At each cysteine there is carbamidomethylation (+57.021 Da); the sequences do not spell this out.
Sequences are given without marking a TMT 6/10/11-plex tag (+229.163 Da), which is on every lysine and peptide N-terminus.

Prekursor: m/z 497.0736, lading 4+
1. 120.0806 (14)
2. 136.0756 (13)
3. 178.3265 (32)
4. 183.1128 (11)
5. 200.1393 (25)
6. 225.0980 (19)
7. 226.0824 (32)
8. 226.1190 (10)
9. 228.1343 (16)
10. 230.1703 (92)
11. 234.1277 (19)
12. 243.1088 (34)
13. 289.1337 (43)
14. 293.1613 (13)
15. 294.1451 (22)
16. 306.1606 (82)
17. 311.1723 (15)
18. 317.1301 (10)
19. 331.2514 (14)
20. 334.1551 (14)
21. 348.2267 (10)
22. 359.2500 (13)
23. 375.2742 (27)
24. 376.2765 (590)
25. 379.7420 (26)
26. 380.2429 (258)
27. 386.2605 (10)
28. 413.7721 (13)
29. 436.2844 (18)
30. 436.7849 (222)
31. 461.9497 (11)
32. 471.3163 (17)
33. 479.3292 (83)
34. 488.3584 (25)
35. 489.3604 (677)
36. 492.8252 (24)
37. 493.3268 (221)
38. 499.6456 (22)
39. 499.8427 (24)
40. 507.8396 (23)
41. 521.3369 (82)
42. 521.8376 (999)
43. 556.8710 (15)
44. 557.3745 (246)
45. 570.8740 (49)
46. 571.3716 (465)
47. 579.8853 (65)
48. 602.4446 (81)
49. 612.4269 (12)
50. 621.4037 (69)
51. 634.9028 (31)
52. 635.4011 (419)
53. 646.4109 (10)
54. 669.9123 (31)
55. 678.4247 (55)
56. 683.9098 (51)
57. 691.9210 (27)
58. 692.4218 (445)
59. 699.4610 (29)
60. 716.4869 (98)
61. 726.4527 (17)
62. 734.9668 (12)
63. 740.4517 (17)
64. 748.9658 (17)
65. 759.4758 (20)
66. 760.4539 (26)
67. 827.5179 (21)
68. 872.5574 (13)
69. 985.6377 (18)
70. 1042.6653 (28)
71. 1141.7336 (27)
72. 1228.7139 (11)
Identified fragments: 376.28 (y1), 489.36 (y2), 602.44 (y3), 716.49 (y4), 759.48 (b3), 380.24 (b3++), 872.56 (b4), 436.78 (b4++), 985.64 (b5), 493.33 (b5++), 1042.67 (b6), 521.84 (b6++), 1141.73 (b7), 571.37 (b7++), 635.40 (b8++), 692.42 (b9++), 748.97 (b10++), 359.25 (y1-NH3), 699.46 (y4-NH3), 827.52 (y5-NH3), 683.91 (b9-NH3++), 740.45 (b10-NH3++), 200.14 (int(VQ-CO)), 228.13 (int(VQ)), 243.11 (int(QN)), 230.17 (intact tag)
Candidates, best first:
1) GKDLIGVQNLLK	firm, 99%
Mods: only the fixed ones
Theoretical neutral mass: 1984.2653 Da
Share of listed intensity explained: 77%
Cleavages seen: 9 of 11
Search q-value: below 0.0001
Protein: Spectrin alpha chain, non-erythrocytic 1 (SPTAN1, Q13813)

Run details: organism=Homo sapiens. Conditions of this sample: material: cultured cells. Enzymatic digestion was performed using trypsin. MS instrument: Orbitrap Fusion Lumos | fragmentation: HCD.